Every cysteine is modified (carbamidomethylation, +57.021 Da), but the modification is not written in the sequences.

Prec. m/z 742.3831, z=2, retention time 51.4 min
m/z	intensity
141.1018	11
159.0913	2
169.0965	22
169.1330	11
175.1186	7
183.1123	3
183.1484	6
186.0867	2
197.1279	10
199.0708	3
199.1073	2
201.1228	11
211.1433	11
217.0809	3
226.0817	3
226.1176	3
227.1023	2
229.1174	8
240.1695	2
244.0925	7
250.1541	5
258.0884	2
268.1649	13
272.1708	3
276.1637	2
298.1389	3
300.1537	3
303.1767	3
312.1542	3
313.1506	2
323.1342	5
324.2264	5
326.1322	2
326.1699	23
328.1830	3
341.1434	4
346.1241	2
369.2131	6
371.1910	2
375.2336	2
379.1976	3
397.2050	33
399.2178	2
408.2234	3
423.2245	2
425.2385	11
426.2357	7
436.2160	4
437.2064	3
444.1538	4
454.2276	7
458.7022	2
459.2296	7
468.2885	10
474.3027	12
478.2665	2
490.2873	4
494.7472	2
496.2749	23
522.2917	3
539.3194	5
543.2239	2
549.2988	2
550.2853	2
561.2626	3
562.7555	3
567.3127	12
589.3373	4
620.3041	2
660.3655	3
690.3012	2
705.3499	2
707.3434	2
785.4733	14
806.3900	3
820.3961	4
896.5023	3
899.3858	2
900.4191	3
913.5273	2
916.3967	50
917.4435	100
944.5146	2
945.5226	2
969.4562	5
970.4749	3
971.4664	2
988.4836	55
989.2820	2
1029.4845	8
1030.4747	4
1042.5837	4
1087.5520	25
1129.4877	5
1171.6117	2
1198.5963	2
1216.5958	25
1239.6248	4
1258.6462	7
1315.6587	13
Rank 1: APVEVAPCADVVTR - near certain, 99%
Formula: C63H106N18O21S; Calculated monoisotopic mass: 1482.7501 Da; Error: +1.1 ppm; Bonds covered: 11 of 13; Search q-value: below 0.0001; Protein: Centrosomal protein of 192 kDa (CEP192, Q8TEP8); Protein positions: 1555-1568; Residues whose order the peaks leave open: A1-P2, A9-D10
Annotated peaks:
175.1186: y_1
276.1637: y_2
375.2336: y_3
474.3027: y_4
660.3655: y_6
820.3961: y_7
917.4435: y_8
459.2296: y_8 2+
988.4836: y_9
494.7472: y_9 2+
1087.5520: y_10
1216.5958: y_11
1315.6587: y_12
169.0965: b_2
268.1649: b_3
397.2050: b_4
496.2749: b_5
567.3127: b_6
900.4191: y_8-NH3
970.4749: y_9-H2O
971.4664: y_9-NH3
250.1541: b_3-H2O
379.1976: b_4-H2O
478.2665: b_5-H2O
549.2988: b_6-H2O
806.3900: b_8-H2O
141.1018: a_2
240.1695: a_3
369.2131: a_4
539.3194: a_6
169.1330: internal PV-CO
183.1123: internal VT-H2O
197.1279: internal PV
201.1228: internal VT
229.1174: internal VE
258.0884: internal PC
300.1537: internal EVA
326.1699: internal PVE
328.1830: internal VEV
425.2385: internal PVEV
444.1538: internal PCAD
543.2239: internal PCADV
Apparently also in the isolation window: ENPLLPEEEEQR/2 at m/z 741.86, with b_2 244.0925, y_2 303.1767, b_3 341.1434, b_4 454.2276, y_4 561.2626, y_5 690.3012, y_7 916.3967, y_8 1029.4845, y_10 1239.6248

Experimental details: Species: Homo sapiens. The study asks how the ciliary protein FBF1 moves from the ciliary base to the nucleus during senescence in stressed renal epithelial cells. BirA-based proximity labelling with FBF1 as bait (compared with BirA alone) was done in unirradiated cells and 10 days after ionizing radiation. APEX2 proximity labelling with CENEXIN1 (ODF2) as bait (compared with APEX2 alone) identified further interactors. Experimental condition: strain: RPTEC/TERT1; material: renal proximal tubular epithelial cells; genotype: APEX2 only; extract: streptavidin enrichment of biotinylated proteins. The digest was prepared with trypsin. Spectra from Q Exactive.